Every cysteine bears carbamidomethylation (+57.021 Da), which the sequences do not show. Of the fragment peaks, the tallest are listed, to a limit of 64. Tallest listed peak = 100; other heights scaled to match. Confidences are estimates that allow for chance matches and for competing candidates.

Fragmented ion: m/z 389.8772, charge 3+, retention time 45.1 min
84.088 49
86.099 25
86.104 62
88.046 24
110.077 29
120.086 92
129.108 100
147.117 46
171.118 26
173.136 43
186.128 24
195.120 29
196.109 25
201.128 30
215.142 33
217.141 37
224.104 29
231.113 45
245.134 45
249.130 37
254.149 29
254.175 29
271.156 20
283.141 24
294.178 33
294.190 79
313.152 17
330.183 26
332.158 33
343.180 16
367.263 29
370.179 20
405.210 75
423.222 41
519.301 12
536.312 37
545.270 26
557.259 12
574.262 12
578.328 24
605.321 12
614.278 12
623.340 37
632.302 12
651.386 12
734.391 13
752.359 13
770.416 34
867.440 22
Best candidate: DGKPFSLEFK (0.99)
Monoisotopic mass: 1166.5972 Da
Precursor mass error: +10.8 ppm
Share of listed intensity explained: 30%
Cleavages seen: 7 of 9
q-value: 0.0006
Protein match: Outer-membrane lipoprotein carrier protein (lolA, O25474)
Location: 136-145
Measured neutral mass: 1166.610 Da
Order not shown by the fragments: D1-K3
Ion assignments: 405.210 y3-H2O, 147.117 y1, 423.222 y3, 536.312 y4, 623.340 y5, 770.416 y6, 294.178 y2, 332.158 internal PFS, 545.270 b5, 86.099 Imm-L/I, 283.141 b3-H2O, 867.440 y7, 519.301 y4-NH3, 605.321 y5-H2O, 614.278 b6-H2O, 632.302 b6

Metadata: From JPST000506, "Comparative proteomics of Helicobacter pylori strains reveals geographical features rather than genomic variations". Conditions of this sample: organism: Helicobacter pylori. The enzyme used for digestion was trypsin.